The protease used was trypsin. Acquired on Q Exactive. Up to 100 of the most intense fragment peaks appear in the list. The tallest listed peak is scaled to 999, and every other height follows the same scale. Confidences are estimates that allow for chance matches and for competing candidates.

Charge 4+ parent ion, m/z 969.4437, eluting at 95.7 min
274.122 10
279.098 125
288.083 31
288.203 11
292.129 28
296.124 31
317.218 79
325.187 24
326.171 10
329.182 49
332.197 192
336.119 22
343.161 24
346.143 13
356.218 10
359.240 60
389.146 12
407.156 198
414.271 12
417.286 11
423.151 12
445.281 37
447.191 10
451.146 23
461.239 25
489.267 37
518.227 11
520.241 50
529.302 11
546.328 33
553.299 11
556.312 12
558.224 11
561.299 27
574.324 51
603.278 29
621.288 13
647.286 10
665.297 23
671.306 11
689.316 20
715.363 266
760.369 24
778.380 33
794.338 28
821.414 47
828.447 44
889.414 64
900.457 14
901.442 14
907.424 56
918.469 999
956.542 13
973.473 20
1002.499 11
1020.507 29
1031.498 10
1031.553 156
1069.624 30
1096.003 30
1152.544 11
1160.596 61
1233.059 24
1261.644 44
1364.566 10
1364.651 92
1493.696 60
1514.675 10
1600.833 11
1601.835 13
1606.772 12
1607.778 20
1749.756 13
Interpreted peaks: 279.098 b2, 288.083 int. DDG, 317.218 y3, 329.182 int. LTN, 336.119 int. DGY, 343.161 int. NID, 389.146 b3-H2O, 407.156 b3, 451.146 int. DDGY, 489.267 y5, 520.241 b4, 603.278 b5-H2O, 621.288 b5, 715.363 y7, 828.447 y8, 956.542 y9, 1069.624 y10, 1096.003 y20++, 1152.544 y21++, 1600.833 y14, 1601.835 y14 M+1
Likeliest peptide: DYQLTNIDDGYLC(+57.02)LMDDGGDMREDLKIPEGDLGK - good
PTMs: carbamidomethylation on C13
Formula: C163H256N42O61S3
Calculated mass: 3873.7383 Da
Mass error: +1.9 ppm
Explained intensity: 30%
Bond coverage: 13 of 33
Neutral mass: 3873.746 Da
Residues the ladder does not order: D1-Y2, N6-C13, M15-D20, M21-D24, P28-E29, G30-D31, L32-K34